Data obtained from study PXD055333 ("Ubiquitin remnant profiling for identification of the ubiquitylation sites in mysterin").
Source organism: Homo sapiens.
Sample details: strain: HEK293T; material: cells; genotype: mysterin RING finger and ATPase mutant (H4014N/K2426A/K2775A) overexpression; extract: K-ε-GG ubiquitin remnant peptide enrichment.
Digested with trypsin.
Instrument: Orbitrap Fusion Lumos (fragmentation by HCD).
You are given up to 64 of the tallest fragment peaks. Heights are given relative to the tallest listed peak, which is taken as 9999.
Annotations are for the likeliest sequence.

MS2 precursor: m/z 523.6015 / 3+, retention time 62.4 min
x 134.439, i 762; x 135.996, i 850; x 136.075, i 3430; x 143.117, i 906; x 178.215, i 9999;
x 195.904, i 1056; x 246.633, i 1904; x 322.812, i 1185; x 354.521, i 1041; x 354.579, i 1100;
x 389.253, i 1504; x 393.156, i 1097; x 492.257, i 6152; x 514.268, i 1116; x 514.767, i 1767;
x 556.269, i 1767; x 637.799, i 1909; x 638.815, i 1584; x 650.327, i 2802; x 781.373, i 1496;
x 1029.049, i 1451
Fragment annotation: {"492.257": "y(4)", "246.633": "y(4)^2+", "650.327": "y(6)", "781.373": "y(7)", "136.075": "immonium Y"}
Leading candidate: VGFLK[GG]EMGTPGYR - highly likely, 90%
Mods: a diglycine remnant of ubiquitin on K5; Elemental formula: C70H109N19O20S; Calculated monoisotopic mass: 1567.7817 Da; Precursor mass error: +0.6 ppm; Backbone bonds with an ion: 3 of 12; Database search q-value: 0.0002; Protein: Ribosomal protein uL30-like (RPL7L1, Q6DKI1); Protein positions: 231-243; Taxon: Homo sapiens; Observed mass: 1567.783 Da; Stretches of unproven order: V1-E6, G8-T9, P10-R13